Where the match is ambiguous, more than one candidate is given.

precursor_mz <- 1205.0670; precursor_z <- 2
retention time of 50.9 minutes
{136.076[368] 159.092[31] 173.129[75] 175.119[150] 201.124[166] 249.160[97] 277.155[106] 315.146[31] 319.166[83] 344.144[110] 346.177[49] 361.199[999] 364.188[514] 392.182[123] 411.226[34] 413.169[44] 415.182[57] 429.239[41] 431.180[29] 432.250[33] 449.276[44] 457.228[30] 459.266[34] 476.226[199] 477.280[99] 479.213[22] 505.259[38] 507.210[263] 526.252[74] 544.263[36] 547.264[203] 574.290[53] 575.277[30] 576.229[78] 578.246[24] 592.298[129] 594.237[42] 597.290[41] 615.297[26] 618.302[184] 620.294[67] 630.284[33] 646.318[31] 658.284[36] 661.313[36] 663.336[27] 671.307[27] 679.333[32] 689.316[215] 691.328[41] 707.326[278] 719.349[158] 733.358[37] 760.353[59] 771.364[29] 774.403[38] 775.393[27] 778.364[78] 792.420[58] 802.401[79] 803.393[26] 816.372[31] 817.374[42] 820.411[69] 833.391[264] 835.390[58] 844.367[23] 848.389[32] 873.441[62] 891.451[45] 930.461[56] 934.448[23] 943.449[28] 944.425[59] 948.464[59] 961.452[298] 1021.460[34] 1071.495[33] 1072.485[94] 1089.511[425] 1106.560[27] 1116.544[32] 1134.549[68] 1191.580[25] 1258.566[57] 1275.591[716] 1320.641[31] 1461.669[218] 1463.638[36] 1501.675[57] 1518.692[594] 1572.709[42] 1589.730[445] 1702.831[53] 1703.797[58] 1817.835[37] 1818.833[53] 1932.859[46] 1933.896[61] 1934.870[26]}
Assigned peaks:
| m/z | ion |
|---|---|
| 136.076 | imm. Y |
| 159.092 | imm. W |
| 173.129 | a2 |
| 175.119 | y1 |
| 201.124 | b2 |
| 249.160 | int LY-CO |
| 277.155 | int LY |
| 315.146 | int WQ |
| 344.144 | int IDD |
| 346.177 | b3-H2O |
| 361.199 | y2 |
| 364.188 | b3 |
| 392.182 | int YID |
| 415.182 | int DDIA |
| 457.228 | int IDDI |
| 459.266 | b4-H2O |
| 476.226 | y3 |
| 507.210 | int YIDD |
| 547.264 | y4 |
| 574.290 | b5-H2O |
| 592.298 | b5 |
| 618.302 | y5 |
| 679.333 | a6 |
| 689.316 | b6-H2O |
| 707.326 | b6 |
| 719.349 | y6 |
| 792.420 | a7 |
| 802.401 | b7-H2O |
| 816.372 | y7-NH3 |
| 820.411 | b7 |
| 833.391 | y7 |
| 873.441 | b8-H2O |
| 891.451 | b8 |
| 930.461 | b9-H2O |
| 943.449 | y8-H2O |
| 944.425 | y8-NH3 |
| 948.464 | b9 |
| 961.452 | y8 |
| 1071.495 | y9-H2O |
| 1072.485 | y9-NH3 |
| 1089.511 | y9 |
| 1106.560 | a10 |
| 1116.544 | b10-H2O |
| 1134.549 | b10 |
| 1258.566 | y10-NH3 |
| 1275.591 | y10 |
| 1320.641 | b11 |
| 1461.669 | y11 |
| 1501.675 | y12-NH3 |
| 1518.692 | y12 |
| 1572.709 | y13-NH3 |
| 1589.730 | y13 |
| 1817.835 | y15 |
| 1818.833 | y15 isotope |
| 1932.859 | y16 |
Best hit: SLYIDDIAGWWQQNTAADWR
Est. probability: 99%
Modified residues: none
Chemical formula: C110H153N29O33
Intensity explained: 82%
Backbone bonds with an ion: 18 of 19
From protein: A-type ATP synthase subunit A (atpA, Q6LYE7)
Species: Methanococcus maripaludis
Observed mass: 2408.119 Da
Peptide ends: one end was not made by the enzyme

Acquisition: The study covers Nitratidesulfovibrio vulgaris str. Hildenborough and Methanococcus maripaludis S2. Conditions of this sample: treatment: monoculture; material: whole cells; medium: CCMA medium, anaerobic, 37 °C; time: stationary phase. Cleaved with trypsin. Instrument used: Orbitrap Exploris 480. Fragmentation used: HCD.